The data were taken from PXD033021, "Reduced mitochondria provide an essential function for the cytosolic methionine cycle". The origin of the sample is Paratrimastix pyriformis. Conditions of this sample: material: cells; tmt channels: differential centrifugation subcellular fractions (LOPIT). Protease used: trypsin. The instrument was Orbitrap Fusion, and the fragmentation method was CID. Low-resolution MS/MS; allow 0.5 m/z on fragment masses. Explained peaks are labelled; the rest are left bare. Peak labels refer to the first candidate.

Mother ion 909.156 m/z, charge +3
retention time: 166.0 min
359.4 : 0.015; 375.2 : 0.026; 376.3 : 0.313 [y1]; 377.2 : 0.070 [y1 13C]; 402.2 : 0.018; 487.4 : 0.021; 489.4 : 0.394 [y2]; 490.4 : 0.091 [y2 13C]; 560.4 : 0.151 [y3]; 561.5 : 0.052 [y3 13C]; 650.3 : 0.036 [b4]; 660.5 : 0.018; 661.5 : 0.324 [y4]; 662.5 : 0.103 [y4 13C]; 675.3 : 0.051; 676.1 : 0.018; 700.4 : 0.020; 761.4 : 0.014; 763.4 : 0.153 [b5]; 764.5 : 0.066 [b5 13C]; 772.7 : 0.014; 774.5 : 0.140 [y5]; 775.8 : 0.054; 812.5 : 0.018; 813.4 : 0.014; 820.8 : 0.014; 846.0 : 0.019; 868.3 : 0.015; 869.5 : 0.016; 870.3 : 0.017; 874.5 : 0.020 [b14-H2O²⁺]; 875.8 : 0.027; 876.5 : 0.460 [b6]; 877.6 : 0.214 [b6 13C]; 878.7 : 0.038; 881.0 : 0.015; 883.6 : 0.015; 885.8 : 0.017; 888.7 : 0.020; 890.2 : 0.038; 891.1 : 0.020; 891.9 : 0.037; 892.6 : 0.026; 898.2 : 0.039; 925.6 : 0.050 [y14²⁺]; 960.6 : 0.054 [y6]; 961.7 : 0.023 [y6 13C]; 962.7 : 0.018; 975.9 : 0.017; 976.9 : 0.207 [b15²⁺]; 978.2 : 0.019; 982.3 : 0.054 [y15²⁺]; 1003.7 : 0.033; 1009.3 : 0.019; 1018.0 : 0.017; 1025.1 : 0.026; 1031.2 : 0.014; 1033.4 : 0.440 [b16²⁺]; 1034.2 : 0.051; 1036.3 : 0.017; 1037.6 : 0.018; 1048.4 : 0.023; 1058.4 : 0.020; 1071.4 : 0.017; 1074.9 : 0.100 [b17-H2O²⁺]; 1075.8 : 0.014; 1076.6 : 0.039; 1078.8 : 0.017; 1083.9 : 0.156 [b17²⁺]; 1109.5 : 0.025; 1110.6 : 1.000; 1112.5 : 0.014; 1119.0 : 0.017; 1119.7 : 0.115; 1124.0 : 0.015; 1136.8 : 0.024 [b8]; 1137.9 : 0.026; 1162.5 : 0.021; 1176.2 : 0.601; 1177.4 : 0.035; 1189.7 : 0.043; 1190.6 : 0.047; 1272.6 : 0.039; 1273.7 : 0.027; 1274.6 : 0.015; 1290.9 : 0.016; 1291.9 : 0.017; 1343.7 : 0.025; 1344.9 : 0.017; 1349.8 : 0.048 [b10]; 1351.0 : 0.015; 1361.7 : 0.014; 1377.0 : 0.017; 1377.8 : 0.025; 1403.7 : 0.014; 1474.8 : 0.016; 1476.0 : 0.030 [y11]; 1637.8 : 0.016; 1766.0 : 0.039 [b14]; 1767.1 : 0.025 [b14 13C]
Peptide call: [TMT6plex]-GDTFILPYNVDGDEWITAIK[TMT6plex]
Confidence in the match: firm, 99%
PTMs: a TMT 6/10/11-plex tag on the N-terminus and a TMT 6/10/11-plex tag on K20
Molecular formula: C121[13C]8H195N25[15N]2O37
Explained intensity: 54%
Cleavages seen: 12 of 19
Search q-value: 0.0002
Source protein: YbjN domain-containing protein (PAPYR_1983, A0ABQ8UUJ3)
Species: Paratrimastix pyriformis
Residues whose order the peaks leave open: G1-F4, P7-Y8, D11-E14